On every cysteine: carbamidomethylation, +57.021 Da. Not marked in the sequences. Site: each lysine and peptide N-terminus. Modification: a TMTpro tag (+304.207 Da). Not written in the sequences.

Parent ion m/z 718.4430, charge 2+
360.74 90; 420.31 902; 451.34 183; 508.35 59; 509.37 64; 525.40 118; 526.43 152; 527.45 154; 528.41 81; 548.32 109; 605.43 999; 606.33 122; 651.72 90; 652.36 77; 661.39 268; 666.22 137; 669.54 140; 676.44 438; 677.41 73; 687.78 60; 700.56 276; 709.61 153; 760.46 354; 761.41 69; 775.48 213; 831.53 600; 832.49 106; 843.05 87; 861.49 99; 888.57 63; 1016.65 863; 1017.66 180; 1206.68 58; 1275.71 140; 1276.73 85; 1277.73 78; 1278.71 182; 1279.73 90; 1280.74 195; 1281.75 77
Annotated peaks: {"420.31": "b1", "451.34": "y1", "548.32": "b3 or y2", "661.39": "b4", "676.44": "y3", "677.41": "y3 iso1", "709.61": "p-H2O++", "760.46": "b5", "761.41": "b5 iso1", "775.48": "y4", "1016.65": "y7", "1017.66": "y7 iso1"}
Likeliest peptide: DGALVQPK
Probability correct: 98%
Modified residues: only the fixed ones
Theoretical neutral mass: 1434.8692 Da
Precursor error: +1.6 ppm
Matched intensity: 46%
Bond coverage: 4 of 7
From protein: Ryanodine receptor 1 (RYR1, P21817)
Protein's organism: Homo sapiens
Measured neutral mass: 1434.871 Da
Order taken from the database: G2-L4, Q6-P7

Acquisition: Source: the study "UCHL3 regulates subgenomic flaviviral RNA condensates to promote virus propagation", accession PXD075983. Sample: Homo sapiens. The study asks which host proteins associate with Zika virus subgenomic flaviviral RNA (sfRNA) during infection. HEK293 cells expressing a BoxB-tagged sfRNA or a control RNA motif together with the BASU biotin ligase were infected with Zika virus or mock-infected, and biotinylated proteins were captured on streptavidin and quantified by isobaric-labelled LC-MS/MS. Digestion of the proteins employed trypsin. Data were collected with CID fragmentation on Q Exactive HF. Fragment tolerance: 0.5 m/z.